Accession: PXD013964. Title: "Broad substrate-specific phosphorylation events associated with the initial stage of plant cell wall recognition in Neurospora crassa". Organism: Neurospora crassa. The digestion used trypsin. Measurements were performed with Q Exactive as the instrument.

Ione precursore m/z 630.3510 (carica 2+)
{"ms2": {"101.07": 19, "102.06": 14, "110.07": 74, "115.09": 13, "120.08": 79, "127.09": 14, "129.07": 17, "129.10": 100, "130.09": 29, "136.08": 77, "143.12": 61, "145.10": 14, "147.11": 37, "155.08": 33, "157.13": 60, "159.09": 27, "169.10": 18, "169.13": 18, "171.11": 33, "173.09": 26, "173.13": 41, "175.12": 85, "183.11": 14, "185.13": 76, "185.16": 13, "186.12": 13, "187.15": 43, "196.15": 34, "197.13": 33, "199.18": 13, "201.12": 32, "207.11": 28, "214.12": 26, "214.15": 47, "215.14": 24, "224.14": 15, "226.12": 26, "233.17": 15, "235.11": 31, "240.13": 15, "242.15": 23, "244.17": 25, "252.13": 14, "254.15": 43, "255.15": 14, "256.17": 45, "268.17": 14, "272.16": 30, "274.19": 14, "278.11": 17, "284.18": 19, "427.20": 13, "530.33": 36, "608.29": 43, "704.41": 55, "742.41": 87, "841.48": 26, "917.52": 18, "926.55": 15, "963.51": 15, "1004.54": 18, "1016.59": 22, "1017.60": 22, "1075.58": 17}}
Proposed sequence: ALAYVPDELLR
Reliability: very high
Molecular formula: C58H94N14O17; Monoisotopic mass: 1258.6921 Da; Precursor mass error: -3.7 ppm; Share of listed intensity explained: 27%; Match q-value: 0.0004; Species: Neurospora crassa; Neutral mass: 1258.687 Da; Order not shown by the fragments: A1-L2, P6-D7, E8-L10
Fragment assignments:
  102.06 imm(E)
  136.08 imm(Y)
  157.13 a2
  175.12 y1
  185.13 b2
  256.17 b3
  530.33 y4
  742.41 y6
  841.48 y7
  1004.54 y8
  1075.58 y9